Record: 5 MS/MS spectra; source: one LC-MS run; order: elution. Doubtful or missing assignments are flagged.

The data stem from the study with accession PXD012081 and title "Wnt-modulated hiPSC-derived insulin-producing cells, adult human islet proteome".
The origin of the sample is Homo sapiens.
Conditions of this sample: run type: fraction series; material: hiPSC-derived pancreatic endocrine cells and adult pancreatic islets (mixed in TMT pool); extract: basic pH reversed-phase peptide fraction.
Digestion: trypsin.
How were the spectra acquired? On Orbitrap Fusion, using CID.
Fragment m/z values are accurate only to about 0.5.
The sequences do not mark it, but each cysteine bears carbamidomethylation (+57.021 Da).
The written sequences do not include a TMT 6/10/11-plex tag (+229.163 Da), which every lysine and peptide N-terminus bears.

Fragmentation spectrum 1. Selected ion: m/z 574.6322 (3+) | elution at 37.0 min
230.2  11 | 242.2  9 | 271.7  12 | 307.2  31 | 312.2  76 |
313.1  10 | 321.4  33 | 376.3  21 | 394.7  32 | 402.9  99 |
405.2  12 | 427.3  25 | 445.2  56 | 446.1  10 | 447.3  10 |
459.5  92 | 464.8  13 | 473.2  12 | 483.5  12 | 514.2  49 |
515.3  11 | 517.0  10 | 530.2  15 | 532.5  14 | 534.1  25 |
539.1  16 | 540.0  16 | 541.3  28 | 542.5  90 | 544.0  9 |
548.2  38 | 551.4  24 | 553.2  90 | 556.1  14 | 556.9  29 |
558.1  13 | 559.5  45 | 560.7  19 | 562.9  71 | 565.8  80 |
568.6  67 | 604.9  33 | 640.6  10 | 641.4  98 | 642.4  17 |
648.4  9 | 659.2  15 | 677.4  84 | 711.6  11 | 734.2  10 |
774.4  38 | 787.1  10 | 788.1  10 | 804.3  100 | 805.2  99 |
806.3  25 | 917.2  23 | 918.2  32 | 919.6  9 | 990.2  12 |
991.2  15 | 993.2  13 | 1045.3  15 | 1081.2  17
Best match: SQPVYIQYSN(deam)HR
How sure: fairly confident, 95%
Lower-ranked matches: none
Calculated monoisotopic mass: 1720.8736 Da
Share of listed intensity explained: 46%
Precursor neutral mass: 1720.875 Da
Residues the ladder does not order: S1-Q2, P3-V4
Matched peaks:
| m/z | ion |
|---|---|
| 312.2 | y2+ |
| 402.9 | y6++ or b5++ |
| 427.3 | y3+ or b2-H2O+ |
| 445.2 | b2+ |
| 446.1 | b2+ M+1 |
| 459.5 | b6++ |
| 514.2 | y4+ |
| 515.3 | y4+ M+1 |
| 541.3 | y8++ |
| 568.6 | prec-H2O+++ |
| 604.9 | b8++ |
| 641.4 | b4+ |
| 642.4 | b4+ M+1 |
| 648.4 | b9++ |
| 659.2 | y5-H2O+ |
| 677.4 | y5+ |
| 774.4 | b11++ |
| 804.3 | b5+ |
| 918.2 | y7+ |

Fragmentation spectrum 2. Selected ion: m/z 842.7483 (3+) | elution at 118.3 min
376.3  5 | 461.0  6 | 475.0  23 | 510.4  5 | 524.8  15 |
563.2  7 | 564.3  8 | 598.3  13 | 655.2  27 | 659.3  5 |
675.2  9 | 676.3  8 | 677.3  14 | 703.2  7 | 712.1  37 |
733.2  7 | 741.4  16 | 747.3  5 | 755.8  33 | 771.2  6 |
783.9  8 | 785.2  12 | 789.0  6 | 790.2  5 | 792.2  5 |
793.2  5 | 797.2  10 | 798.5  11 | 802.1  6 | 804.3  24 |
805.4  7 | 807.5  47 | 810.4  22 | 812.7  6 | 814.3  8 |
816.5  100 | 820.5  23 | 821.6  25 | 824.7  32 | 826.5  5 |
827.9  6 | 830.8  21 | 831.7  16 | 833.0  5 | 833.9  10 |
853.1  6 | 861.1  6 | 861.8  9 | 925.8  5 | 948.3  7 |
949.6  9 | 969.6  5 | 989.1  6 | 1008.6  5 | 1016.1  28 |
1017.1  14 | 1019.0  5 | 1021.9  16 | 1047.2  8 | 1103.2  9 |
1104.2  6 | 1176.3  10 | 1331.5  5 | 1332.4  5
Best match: RSSFLQVFNNSPDESSYYR picked at isotope +1
How sure: confident, 98%
Lower-ranked matches: none
Calculated monoisotopic mass: 2524.2186 Da
Share of listed intensity explained: 36%
Precursor neutral mass: 2525.223 Da (M+1 peak)
Residues the ladder does not order: R1-L5, P12-D13, S16-Y18
Matched peaks:
| m/z | ion |
|---|---|
| 475.0 | b6++ |
| 524.8 | b7++ |
| 598.3 | b8++ |
| 655.2 | b9++ |
| 675.2 | y5+ |
| 712.1 | b10++ |
| 755.8 | b11++ |
| 804.3 | y6+ |
| 805.4 | y6+ M+1 |
| 820.5 | b5+ |
| 861.8 | b13++ |
| 948.3 | b6+ |
| 969.6 | b15++ |
| 1016.1 | y8+ |
| 1017.1 | y8+ M+1 |
| 1103.2 | y9+ |
| 1104.2 | y9+ M+1 |
| 1176.3 | b18++ |
| 1331.5 | y11+ |
| 1332.4 | y11+ M+1 |

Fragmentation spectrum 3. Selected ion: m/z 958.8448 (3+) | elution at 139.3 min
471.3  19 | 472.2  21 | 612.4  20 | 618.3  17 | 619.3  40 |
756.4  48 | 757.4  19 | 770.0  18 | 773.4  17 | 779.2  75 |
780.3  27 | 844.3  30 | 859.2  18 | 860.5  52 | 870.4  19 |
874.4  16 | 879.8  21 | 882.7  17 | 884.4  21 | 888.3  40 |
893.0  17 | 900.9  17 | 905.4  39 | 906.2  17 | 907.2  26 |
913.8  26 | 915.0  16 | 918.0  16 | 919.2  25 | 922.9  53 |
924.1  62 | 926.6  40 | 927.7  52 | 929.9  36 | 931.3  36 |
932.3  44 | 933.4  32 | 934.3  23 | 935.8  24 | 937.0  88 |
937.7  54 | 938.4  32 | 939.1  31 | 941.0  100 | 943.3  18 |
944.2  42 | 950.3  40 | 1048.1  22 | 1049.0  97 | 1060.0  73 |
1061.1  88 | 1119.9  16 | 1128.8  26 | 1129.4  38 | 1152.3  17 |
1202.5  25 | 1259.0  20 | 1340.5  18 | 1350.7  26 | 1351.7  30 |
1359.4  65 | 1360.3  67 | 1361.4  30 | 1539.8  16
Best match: Q(deam)LFHPEQLITGKEDAANNYAR
How sure: fairly confident, 90%
Lower-ranked matches: none
Calculated monoisotopic mass: 2873.5078 Da
Share of listed intensity explained: 28%
Precursor neutral mass: 2873.513 Da
Residues the ladder does not order: P5-L8, T10-K12, E13-D14, A15-A20
Matched peaks:
| m/z | ion |
|---|---|
| 472.2 | b2+ |
| 612.4 | b8++ |
| 618.3 | b12+++ |
| 619.3 | b3+ |
| 756.4 | b4+ |
| 757.4 | b4+ M+1 |
| 770.0 | y12++ |
| 779.2 | y7+ |
| 780.3 | y7+ M+1 |
| 900.9 | b20+++ |
| 926.6 | b12++ |
| 1049.0 | b14++ |
| 1060.0 | y17++ |
| 1119.9 | b16++ or y18-H2O++ |
| 1128.8 | y18++ |
| 1202.5 | y19++ |
| 1259.0 | y20++ |
| 1350.7 | b20++ |

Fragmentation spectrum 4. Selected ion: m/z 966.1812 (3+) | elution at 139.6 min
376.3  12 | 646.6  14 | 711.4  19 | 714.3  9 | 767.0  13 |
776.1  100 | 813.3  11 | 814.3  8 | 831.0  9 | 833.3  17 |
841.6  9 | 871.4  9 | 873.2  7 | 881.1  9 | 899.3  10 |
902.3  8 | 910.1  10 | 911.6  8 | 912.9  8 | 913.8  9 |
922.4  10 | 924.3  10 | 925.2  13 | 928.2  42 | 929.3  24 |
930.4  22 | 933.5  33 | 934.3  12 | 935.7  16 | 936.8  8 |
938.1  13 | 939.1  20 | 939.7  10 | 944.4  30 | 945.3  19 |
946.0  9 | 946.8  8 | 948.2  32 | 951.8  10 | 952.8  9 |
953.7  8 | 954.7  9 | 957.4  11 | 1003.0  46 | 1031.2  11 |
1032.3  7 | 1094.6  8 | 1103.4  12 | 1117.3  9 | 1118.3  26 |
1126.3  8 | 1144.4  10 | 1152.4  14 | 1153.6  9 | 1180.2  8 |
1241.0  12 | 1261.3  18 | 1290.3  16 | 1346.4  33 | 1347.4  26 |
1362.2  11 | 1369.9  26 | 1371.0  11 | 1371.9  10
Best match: SVTEQGAELSN(deam)EERNLLSVAYK
How sure: fairly confident, 95%
Lower-ranked matches: none
Calculated monoisotopic mass: 2895.5231 Da
Share of listed intensity explained: 31%
Precursor neutral mass: 2895.522 Da
Residues the ladder does not order: S1-E4, Q5-A7, L9-S10, E13-R14, L16-S18, V19-Y21
Matched peaks:
| m/z | ion |
|---|---|
| 376.3 | y1+ |
| 711.4 | y10++ |
| 776.1 | y11++ |
| 833.3 | y12++ |
| 881.1 | b14++ |
| 902.3 | b7+ |
| 933.5 | y14++ |
| 938.1 | b15++ |
| 1094.6 | b18++ |
| 1126.3 | y18++ |
| 1144.4 | b19++ or b9+ |
| 1261.3 | b21++ |
| 1346.4 | b11+ |
| 1347.4 | b11+ M+1 |

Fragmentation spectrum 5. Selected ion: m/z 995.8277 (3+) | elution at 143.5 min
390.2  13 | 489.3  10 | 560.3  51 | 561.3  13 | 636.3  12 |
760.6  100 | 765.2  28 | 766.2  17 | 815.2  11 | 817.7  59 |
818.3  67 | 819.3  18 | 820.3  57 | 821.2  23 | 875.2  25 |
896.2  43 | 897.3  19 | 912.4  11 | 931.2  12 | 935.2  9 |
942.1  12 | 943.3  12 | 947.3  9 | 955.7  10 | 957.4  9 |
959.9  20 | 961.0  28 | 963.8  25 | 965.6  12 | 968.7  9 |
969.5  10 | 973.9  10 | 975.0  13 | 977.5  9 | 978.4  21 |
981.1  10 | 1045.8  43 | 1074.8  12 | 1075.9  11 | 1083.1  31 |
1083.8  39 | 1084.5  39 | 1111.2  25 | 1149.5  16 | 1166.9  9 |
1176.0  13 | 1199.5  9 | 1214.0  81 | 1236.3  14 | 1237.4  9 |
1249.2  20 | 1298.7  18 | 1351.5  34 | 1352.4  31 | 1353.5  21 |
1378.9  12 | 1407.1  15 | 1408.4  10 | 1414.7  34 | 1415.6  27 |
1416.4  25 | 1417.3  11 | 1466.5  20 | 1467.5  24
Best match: CVFEMPNEN(deam)DKLNDMEPSK
How sure: leaning, 75%
Lower-ranked matches: CVFEMPN(deam)ENDKLNDMEPSK [doubtful, 20%]
Precursor neutral mass: 2984.461 Da
Matched peaks for the first candidate:
| m/z | ion |
|---|---|
| 390.2 | b1+ |
| 560.3 | y3+ |
| 561.3 | y3+ M+1 |
| 636.3 | b3+ |
| 760.6 | y9++ |
| 765.2 | b4+ |
| 766.2 | b4+ M+1 |
| 818.3 | y10++ |
| 820.3 | y5+ |
| 821.2 | y5+ M+1 |
| 875.2 | y11++ |
| 896.2 | b5+ |
| 897.3 | b5+ M+1 |
| 912.4 | b11++ |
| 935.2 | y6+ |
| 959.9 | b12-H2O++ |
| 968.7 | b12++ |
| 1045.8 | y14++ |
| 1083.8 | b14++ |
| 1111.2 | y15++ |
| 1149.5 | b15++ |
| 1176.0 | y16++ |
| 1214.0 | b16++ |
| 1236.3 | b8+ |
| 1237.4 | b8+ M+1 |
| 1249.2 | y17++ |
| 1298.7 | y18++ |
| 1351.5 | b9+ |
| 1352.4 | b9+ M+1 |
| 1466.5 | b10+ |